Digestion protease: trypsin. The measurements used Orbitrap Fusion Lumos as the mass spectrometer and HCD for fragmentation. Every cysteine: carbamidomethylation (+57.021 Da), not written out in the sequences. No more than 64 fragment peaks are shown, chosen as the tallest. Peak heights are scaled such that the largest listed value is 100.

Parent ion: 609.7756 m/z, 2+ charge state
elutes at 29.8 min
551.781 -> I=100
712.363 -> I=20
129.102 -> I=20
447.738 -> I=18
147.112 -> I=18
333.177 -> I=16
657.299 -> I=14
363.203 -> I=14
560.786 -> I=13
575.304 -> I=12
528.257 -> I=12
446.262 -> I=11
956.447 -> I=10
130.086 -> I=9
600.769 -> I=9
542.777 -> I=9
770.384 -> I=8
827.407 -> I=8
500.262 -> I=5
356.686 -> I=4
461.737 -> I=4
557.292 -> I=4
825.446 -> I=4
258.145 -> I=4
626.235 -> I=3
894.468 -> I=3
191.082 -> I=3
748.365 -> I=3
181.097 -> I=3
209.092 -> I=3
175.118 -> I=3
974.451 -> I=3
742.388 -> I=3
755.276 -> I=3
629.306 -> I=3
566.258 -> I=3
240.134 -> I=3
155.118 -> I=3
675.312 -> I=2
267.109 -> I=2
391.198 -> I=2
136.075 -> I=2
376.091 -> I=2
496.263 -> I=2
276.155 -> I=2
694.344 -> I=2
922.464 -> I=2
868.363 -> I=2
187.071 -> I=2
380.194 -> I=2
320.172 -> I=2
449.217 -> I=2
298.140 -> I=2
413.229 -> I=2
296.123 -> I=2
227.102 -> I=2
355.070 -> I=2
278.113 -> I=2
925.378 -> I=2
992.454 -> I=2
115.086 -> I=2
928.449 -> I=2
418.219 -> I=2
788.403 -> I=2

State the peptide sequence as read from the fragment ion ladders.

The precursor has m/z 609.7756 and charge 2+, which gives a neutral mass of 1217.537 Da.

For the y series, read from the C-terminus and start from water plus a proton (19.018):
y1 147.112: +128.094 = K
y2 276.155: +129.043 = E
y3 333.177: +57.022 = G
y4 446.262: +113.085 = L/I
y5 575.304: +129.042 = E
y6 712.363: +137.059 = H
y7 825.446: +113.083 = L/I
y8 992.454: +167.008 = S(+79.97)
Going from the last y ion to the whole peptide (MH+): 226.09 = a gap (could be E + P, in either order)

These singly charged ions give only part of the sequence: [226.09]S(+79.97)LHELGEK. Leu and Ile weigh the same, so both are written L.

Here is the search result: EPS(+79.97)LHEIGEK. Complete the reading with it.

226.09 = EP (calculated 226.095)
The whole peptide comes to 1217.533 Da, against 1217.537 measured.

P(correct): 99%
Ion assignments:
  129.102 y1-18
  130.086 y1-17
  147.112 y1
  187.071 int(GE)
  209.092 b2-18
  227.102 b2
  258.145 y2-18
  267.109 int(HE)
  276.155 y2
  296.123 b3-98
  333.177 y3
  356.686 y6^2
  376.091 b3-18
  380.194 int(LHE)
  413.229 y7^2
  446.262 y4
  447.738 y8-98^2
  496.263 y9-98^2
  557.292 y5-18
  560.786 p-98^2
  575.304 y5
  600.769 p-18^2
  626.235 b5-18
  675.312 b6-98
  694.344 y6-18
  712.363 y6
  755.276 b6-18
  788.403 b7-98
  825.446 y7
  868.363 b7-18
  894.468 y8-98
  925.378 b8-18
  974.451 b9-98
  992.454 y8